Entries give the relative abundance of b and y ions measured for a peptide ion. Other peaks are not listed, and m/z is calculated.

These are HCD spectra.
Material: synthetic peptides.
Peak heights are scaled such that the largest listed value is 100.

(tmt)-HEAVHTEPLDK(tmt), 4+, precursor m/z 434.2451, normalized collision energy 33
184.12 5 b1++
246.15 4 y2++
248.64 4 b2++
268.48 3 b5+++
284.16 5 b3++
302.17 4 b6+++
345.18 11 b7+++
351.22 11 y4++
367.23 14 b1
376.28 63 y1
377.53 30 b8+++
402.22 28 b5++
452.75 17 b6++
491.30 100 y2
496.27 5 b2
517.27 30 b7++
565.79 16 b8++
567.31 13 b3
604.39 11 y3
666.38 27 b4
701.44 6 y4
803.44 5 b5

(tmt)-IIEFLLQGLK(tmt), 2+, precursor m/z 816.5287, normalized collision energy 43
343.25 99 b1
376.28 58 y1
456.34 44 b2
489.36 15 y2
546.38 46 y3
585.38 100 b3
674.44 23 y4
732.45 69 b4
787.52 17 y5
845.53 38 b5
900.61 10 y6
958.62 16 b6
1047.68 5 y7
1086.68 5 b7
1176.72 4 y8
1289.80 4 y9

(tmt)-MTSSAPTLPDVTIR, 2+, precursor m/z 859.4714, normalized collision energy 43
175.12 57 y1
288.20 11 y2
361.21 41 b1
389.25 11 y3
462.26 23 b2
488.32 100 y4
549.29 25 b3
603.35 3 y5
636.32 52 b4
679.37 19 y13++
700.40 15 y6
707.36 52 b5
804.41 5 b6
813.48 5 y7
905.46 21 b7
914.53 3 y8
1011.58 16 y9
1018.54 9 b8
1082.62 5 y10
1169.65 4 y11
1230.62 3 b10
1256.68 4 y12
1357.73 7 y13

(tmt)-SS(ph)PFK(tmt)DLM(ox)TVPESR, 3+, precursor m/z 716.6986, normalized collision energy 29
175.12 15 y1
262.15 100 y2
317.20 10 b1
484.20 46 b2
488.25 21 y4
543.29 14 b5++
587.31 12 y5
600.81 52 b6++
688.36 10 y6
710.89 4 y10++
728.32 2 b4
730.87 4 b8++
781.39 2 b9++
830.92 7 b10++
832.95 66 y12++
943.97 10 b12++
948.48 15 y8

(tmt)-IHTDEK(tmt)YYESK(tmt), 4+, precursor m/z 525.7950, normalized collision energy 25
240.66 5 b2++
291.18 5 b3++
348.70 26 b4++
376.28 16 y1
378.21 5 y4++
394.90 42 b6+++
413.22 11 b5++
449.26 100 b7+++
463.31 63 y2
480.31 16 b2
503.61 47 b8+++
540.96 11 y9+++
546.62 58 b9+++
575.63 11 b10+++
591.85 16 b6++
592.35 79 y3
638.37 11 y6++
673.38 26 b7++
702.89 16 y7++
754.91 5 b8++
755.41 37 y4
760.41 16 y8++
810.93 5 y9++
918.48 11 y5

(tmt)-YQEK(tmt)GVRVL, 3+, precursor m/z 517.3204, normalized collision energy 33
132.10 23 y1
231.17 26 y2
387.27 10 y3
393.23 26 b1
450.81 81 y6++
504.30 94 b4++
515.33 23 y7++
521.29 16 b2
532.81 100 b5++
543.36 13 y5
579.36 61 y8++
582.34 84 b6++
650.33 26 b3
660.40 6 b7++

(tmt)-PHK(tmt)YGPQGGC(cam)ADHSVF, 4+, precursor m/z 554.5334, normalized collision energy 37
166.09 25 y1
232.64 20 b2++
265.15 2 y2
274.52 13 b3+++
328.87 7 b4+++
347.88 46 b5+++
380.23 6 b6+++
411.27 39 b3++
418.17 1 y7++
422.92 21 b7+++
441.92 9 b8+++
460.93 6 b9+++
464.28 3 b2
489.25 5 y4
492.81 29 b4++
514.27 2 b10+++
521.32 100 b5++
537.95 1 b11+++
569.84 3 b6++
576.30 16 b12+++
604.27 2 y5
621.98 6 b13+++
633.87 12 b7++
650.99 5 b14+++
662.38 5 b8++
675.31 4 y6
690.89 9 b9++
770.91 2 b10++
806.43 2 b11++
835.34 2 y7
863.94 11 b12++
892.36 2 y8
949.38 8 y9

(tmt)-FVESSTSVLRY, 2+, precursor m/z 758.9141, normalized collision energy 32
338.18 8 y2
377.24 65 b1
451.27 7 y3
476.31 37 b2
550.33 4 y4
605.35 43 b3
637.37 10 y5
668.38 100 b10++
692.38 18 b4
738.41 11 y6
779.41 18 b5
825.45 18 y7
880.46 22 b6
912.48 74 y8
967.49 62 b7
1041.52 76 y9
1066.56 46 b8
1140.59 100 y10
1179.65 28 b9

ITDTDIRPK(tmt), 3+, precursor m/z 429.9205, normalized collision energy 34
215.14 5 b2
237.17 3 y2++
315.22 3 y3++
371.76 86 y4++
376.28 10 y1
429.27 9 y5++
473.33 24 y2
479.80 36 y6++
537.31 58 y7++
587.84 100 y8++